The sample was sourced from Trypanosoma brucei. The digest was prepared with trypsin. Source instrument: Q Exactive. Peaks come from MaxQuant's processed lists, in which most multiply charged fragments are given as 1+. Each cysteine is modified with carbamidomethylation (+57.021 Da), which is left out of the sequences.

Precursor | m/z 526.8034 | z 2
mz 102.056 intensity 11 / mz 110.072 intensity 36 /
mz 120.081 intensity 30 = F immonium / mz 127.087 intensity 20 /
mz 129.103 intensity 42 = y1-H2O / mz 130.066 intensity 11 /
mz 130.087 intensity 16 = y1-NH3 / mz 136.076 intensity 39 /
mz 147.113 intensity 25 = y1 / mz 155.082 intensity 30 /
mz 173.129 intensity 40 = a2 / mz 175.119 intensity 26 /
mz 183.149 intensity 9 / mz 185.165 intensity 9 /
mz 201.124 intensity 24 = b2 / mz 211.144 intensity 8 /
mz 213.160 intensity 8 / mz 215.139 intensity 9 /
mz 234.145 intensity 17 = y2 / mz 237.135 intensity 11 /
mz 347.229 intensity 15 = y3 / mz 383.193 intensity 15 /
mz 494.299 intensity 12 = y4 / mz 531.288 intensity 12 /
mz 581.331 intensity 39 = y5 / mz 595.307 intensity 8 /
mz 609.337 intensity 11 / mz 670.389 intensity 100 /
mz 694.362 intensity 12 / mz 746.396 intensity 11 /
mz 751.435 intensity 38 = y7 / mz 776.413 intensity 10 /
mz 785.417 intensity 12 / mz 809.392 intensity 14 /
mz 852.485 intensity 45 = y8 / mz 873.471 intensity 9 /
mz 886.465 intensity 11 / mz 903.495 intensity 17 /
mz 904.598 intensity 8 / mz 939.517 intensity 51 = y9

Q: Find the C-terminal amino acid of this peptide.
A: Lysine, symbol K.

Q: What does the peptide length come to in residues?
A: 10 residues in total.

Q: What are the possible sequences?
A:
1. ISTGISFLSK [secure, 99%]